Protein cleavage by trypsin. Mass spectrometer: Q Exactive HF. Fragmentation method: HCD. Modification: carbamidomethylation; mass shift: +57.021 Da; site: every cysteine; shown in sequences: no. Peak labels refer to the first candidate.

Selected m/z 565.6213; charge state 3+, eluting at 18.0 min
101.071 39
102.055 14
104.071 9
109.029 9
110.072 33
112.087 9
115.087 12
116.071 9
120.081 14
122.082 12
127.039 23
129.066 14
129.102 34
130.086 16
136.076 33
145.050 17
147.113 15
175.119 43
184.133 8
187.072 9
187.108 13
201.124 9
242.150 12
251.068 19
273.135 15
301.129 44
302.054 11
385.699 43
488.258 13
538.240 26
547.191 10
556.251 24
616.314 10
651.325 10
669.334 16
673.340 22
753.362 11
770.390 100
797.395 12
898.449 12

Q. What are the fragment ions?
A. 101.071 is imm Q, 110.072 is imm H, 112.087 is imm R-NH3, 136.076 is imm Y, 175.119 is y_1, 201.124 is int SL, 242.150 is int LQ, 273.135 is a_2, 301.129 is b_2, 385.699 is y_7²⁺, 488.258 is y_4, 538.240 is b_5-H2O, 556.251 is b_5, 616.314 is y_5, 651.325 is b_6-H2O, 669.334 is b_6, 673.340 is y_6, 753.362 is y_7-NH3, 770.390 is y_7, 797.395 is b_7, 898.449 is y_8

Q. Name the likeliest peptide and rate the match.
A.
  HYPASLQQPGQGQQR (99%)

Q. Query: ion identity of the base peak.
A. m/z 770.390 is assigned as y_7, that is, the last 7 residues (PGQGQQR), charge 1+.